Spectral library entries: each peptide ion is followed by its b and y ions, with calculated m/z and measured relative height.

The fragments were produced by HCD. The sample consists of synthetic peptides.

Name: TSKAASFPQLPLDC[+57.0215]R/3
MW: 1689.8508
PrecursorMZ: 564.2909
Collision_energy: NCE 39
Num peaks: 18
159.095 100 b3^2
175.119 310 y1
189.087 20 b2
330.660 160 y5^2
335.150 869 y2
388.219 30 b4
395.708 20 b8^2
450.177 240 y3
459.256 60 b5
459.738 20 b9^2
546.288 80 b6
563.261 240 y4
564.806 60 b11^2
660.313 999 y5
693.357 350 b7
773.397 130 y6
901.456 40 y7
918.468 90 b9

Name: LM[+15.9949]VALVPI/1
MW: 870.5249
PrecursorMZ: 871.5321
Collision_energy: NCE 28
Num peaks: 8
229.155 40 y2
261.127 50 b2
328.223 20 y3
360.195 80 b3
431.232 140 b4
544.316 430 b5
643.385 999 b6
740.438 30 b7

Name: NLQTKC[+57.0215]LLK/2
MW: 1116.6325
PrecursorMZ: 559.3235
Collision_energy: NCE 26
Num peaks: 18
147.113 420 y1
228.134 390 b2
260.197 180 y2
356.193 220 b3
373.187 20 b6^2
373.281 40 y3
429.729 30 b7^2
445.760 350 y7^2
457.241 70 b4
486.271 20 b8^2
502.302 430 y8^2
533.312 210 y4
661.407 190 y5
745.366 90 b6
762.454 719 y6
858.450 260 b7
890.513 999 y7
971.534 270 b8

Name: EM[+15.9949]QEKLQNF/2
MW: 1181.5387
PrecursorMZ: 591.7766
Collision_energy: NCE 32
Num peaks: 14
166.086 999 y1
277.085 389 b2
280.129 726 y2
405.144 104 b3
408.188 285 y3
521.272 65 y4
534.186 156 b4
649.367 415 y5
662.281 78 b5
775.365 272 b6
778.409 350 y6
903.424 260 b7
906.468 415 y7
1017.467 78 b8

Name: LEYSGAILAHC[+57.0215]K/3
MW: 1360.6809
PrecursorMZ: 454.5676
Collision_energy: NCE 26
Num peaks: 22
147.113 100 y1
243.134 430 b2
258.123 10 y4^2
307.143 130 y2
314.665 50 y5^2
371.207 50 y6^2
406.197 10 b3
406.726 30 y7^2
435.237 210 y8^2
444.202 180 y3
478.753 350 y9^2
493.229 10 b4
515.240 310 y4
560.284 999 y10^2
621.288 70 b6
624.806 290 y11^2
628.324 400 y5
734.372 50 b7
741.408 200 y6
812.445 40 y7
869.466 200 y8
956.498 160 y9

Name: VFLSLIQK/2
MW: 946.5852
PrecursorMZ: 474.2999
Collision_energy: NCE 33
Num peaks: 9
147.113 130 y1
247.144 390 b2
275.171 360 y2
360.228 20 b3
388.255 210 y3
501.340 110 y4
588.372 579 y5
701.456 999 y6
848.524 350 y7

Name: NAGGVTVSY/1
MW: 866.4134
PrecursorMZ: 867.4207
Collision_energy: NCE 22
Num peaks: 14
186.087 31 b2
243.109 46 b3
269.113 138 y2
300.130 292 b4
368.182 77 y3
399.199 707 b5
469.229 230 y4
500.246 599 b6
568.298 77 y5
599.315 999 b7
625.319 31 y6
682.341 200 y7
686.347 584 b8
753.378 31 y8

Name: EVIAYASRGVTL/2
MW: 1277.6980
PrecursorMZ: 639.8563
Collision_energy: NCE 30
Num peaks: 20
132.102 70 y1
229.118 779 b2
233.150 450 y2
342.202 360 b3
413.239 140 b4
433.740 50 y8^2
469.259 10 y9^2
525.801 20 y10^2
545.341 60 y5
576.303 30 b5
632.373 280 y6
647.340 20 b6
703.410 649 y7
866.473 939 y8
890.473 50 b8
937.510 999 y9
947.495 80 b9
1046.563 240 b10
1050.594 440 y10
1147.611 30 b11

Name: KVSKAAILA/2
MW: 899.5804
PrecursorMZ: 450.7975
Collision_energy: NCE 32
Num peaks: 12
203.139 683 y2
228.171 89 b2
315.203 63 b3
349.732 215 b7^2
406.274 89 b8^2
443.298 228 b4
514.335 76 b5
585.372 379 b6
586.392 164 y6
673.424 253 y7
698.456 999 b7
772.493 63 y8

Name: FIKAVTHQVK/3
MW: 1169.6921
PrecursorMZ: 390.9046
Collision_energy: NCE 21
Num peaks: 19
147.113 60 y1
246.181 20 y2
256.153 70 y4^2
261.160 100 b2
306.677 50 y5^2
330.708 10 b6^2
374.240 50 y3
391.730 110 y7^2
399.237 30 b7^2
455.777 999 y8^2
460.292 20 b4
463.266 100 b8^2
511.299 110 y4
512.319 260 y9^2
559.360 40 b5
612.346 100 y5
660.408 20 b6
711.415 50 y6
782.452 120 y7